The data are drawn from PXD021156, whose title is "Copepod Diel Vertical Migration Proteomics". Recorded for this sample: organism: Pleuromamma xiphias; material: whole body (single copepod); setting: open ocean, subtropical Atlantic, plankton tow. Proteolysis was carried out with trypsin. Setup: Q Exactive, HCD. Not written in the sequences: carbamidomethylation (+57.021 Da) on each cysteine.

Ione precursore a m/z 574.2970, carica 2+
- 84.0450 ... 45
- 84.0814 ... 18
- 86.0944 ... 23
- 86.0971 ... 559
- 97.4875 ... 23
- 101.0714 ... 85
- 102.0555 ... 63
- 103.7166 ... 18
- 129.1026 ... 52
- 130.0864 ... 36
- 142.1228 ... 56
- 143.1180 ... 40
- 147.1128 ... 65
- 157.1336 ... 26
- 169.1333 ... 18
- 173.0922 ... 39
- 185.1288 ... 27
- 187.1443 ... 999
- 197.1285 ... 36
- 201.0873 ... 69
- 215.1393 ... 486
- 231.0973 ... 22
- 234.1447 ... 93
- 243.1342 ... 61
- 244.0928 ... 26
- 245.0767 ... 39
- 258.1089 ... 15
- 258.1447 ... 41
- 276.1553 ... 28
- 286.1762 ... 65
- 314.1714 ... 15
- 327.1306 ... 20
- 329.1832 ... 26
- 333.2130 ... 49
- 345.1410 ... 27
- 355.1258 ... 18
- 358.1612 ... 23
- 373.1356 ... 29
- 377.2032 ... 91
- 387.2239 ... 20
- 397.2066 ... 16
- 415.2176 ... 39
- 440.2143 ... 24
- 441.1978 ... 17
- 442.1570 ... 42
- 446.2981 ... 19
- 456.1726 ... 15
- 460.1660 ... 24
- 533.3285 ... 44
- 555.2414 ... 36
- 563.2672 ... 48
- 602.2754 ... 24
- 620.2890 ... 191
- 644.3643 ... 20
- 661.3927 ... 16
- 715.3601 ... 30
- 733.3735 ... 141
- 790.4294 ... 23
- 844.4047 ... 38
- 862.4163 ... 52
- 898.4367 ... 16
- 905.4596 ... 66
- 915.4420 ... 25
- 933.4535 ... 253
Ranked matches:
1) LEDEQSIVSK (prob. 70%)
2) LEDEQSLVSK (prob. 25%)
I/L variants: identical fragment masses.
Ions assigned (top candidate):
mz,ion
147.1128,y1
234.1447,y2
333.2130,y3
446.2981,y4
533.3285,y5
661.3927,y6
790.4294,y7
905.4596,y8
243.1342,b2
358.1612,b3
129.1026,y1-H2O
130.0864,y1-NH3
644.3643,y6-NH3
215.1393,a2
327.1306,int(EQS-H2O)
329.1832,int(QSI)
345.1410,int(EQS)
355.1258,int(DEQ-H2O)
373.1356,int(DEQ)
387.2239,int(SIVS)
460.1660,int(DEQS)
84.0450,imm E-H2O
84.0814,imm K-NH3
86.0971,imm L/I
101.0714,imm Q
102.0555,imm E